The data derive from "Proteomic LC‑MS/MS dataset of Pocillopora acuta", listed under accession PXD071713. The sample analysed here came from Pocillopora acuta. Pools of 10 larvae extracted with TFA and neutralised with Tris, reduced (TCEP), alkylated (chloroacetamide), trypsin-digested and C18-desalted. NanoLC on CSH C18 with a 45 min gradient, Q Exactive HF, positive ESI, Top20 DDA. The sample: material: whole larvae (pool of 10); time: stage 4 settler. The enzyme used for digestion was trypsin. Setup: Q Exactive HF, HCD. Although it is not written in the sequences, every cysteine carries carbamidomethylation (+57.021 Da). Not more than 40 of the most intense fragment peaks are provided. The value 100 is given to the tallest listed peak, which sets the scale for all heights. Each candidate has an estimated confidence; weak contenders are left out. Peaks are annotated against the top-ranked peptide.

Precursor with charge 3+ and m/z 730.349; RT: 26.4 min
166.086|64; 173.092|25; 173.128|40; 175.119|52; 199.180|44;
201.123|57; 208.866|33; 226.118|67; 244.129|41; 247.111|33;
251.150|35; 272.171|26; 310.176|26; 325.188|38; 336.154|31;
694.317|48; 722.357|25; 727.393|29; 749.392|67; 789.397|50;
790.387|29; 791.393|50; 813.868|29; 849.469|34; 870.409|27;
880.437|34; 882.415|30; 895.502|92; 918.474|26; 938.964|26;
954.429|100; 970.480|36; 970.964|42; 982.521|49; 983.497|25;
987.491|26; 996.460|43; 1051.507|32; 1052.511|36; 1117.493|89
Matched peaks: 882.415 = y7, 996.460 = y8 +N, 251.150 = b2 +LH, 749.392 = b7, 880.437 = b8 +M
Potential peptides:
1. LHISPSNMANQNTNDYLEK: 0.90
Modified residues: none
Elemental formula: C92H145N27O33S
Theoretical neutral mass: 2188.0219 Da
Share of listed intensity explained: 12%
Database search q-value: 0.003
Neutral mass: 2188.025 Da